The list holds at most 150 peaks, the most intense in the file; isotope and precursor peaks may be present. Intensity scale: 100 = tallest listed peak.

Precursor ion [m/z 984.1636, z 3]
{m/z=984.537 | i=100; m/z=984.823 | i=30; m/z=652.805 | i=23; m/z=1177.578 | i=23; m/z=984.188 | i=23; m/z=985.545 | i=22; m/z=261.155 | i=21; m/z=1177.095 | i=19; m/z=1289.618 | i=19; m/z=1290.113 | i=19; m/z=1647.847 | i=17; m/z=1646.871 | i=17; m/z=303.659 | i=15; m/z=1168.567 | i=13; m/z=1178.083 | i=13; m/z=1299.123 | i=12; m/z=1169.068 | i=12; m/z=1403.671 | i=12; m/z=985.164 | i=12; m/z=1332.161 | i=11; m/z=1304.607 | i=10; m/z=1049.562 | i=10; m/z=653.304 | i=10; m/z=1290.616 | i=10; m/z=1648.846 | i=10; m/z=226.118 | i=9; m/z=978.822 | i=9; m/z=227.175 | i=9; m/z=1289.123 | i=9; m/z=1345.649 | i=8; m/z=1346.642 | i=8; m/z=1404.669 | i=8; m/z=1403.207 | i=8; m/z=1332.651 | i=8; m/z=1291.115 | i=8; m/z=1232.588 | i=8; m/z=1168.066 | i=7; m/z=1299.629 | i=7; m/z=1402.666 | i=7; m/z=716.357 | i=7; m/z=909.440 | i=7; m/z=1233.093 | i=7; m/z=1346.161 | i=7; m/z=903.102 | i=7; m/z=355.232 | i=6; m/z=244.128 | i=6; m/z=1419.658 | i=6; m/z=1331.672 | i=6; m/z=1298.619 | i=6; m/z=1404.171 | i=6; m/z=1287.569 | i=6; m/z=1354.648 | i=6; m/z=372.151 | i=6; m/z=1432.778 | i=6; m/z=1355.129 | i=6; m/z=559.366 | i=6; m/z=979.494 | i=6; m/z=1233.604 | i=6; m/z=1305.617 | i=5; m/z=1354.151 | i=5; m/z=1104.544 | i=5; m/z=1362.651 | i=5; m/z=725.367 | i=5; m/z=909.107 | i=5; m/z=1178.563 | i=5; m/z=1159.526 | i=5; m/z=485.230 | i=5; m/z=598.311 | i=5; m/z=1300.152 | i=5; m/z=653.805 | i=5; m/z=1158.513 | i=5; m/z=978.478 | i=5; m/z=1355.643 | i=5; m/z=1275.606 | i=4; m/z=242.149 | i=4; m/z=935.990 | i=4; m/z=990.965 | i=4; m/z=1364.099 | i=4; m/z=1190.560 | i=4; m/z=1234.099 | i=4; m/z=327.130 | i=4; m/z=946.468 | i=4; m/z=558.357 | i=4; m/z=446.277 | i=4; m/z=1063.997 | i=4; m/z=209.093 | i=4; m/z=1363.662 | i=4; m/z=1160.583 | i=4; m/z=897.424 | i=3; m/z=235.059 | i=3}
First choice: ILQNEPLPERLEVN[+0.9840]GRESEEENLNK (fairly high)
Modifications: deamidation on N14 | Theoretical neutral mass: 2949.4680 Da | Precursor mass error: +0.3 ppm | Bond coverage: 9 of 24 | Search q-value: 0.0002 | Organism: Homo sapiens | Neutral mass: 2949.469 Da
Interpreted peaks: 227.175 (b2) | 242.149 (int. LQ) | 244.128 (y2-NH3) | 261.155 (y2) | 355.232 (b3) | 372.151 (int. QNE) | 485.230 (int. LQNE) | 598.311 (b5) | 652.805 (y11^2+) | 653.304 (y11^2+ M+1) | 653.805 (y11^2+ M+2) | 946.468 (y24^3+) | 978.478 (precursor-NH3^3+) | 978.822 (precursor-NH3^3+ M+1) | 1168.066 (y20-H2O^2+) | 1168.567 (y20-NH3^2+) | 1169.068 (y20-NH3^2+ M+1) | 1177.095 (y20^2+) | 1232.588 (y21-H2O^2+) | 1233.093 (y21-H2O^2+ M+1) | 1233.604 (y21-H2O^2+ M+2) | 1234.099 (y21-H2O^2+ M+3) | 1287.569 (y11-NH3) | 1289.123 (b22^2+) | 1289.618 (y22-H2O^2+) | 1290.113 (y22-H2O^2+ M+1) | 1290.616 (y22-H2O^2+ M+2) | 1291.115 (y22-H2O^2+ M+3) | 1298.619 (y22^2+) | 1299.123 (y22^2+ M+1) | 1299.629 (y22^2+ M+2) | 1304.607 (y11) | 1305.617 (y11 M+1) | 1345.649 (b23^2+) | 1346.161 (b23^2+ M+1) | 1354.151 (y23-NH3^2+) | 1354.648 (y23-NH3^2+ M+1) | 1362.651 (y23^2+) | 1402.666 (b24^2+) | 1432.778 (b12) | 1646.871 (b14)

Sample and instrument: Species in the dataset: Caenorhabditis elegans and Homo sapiens. Digest: trypsin. The fragmentation method was HCD, and the measurements were made on Q Exactive HF.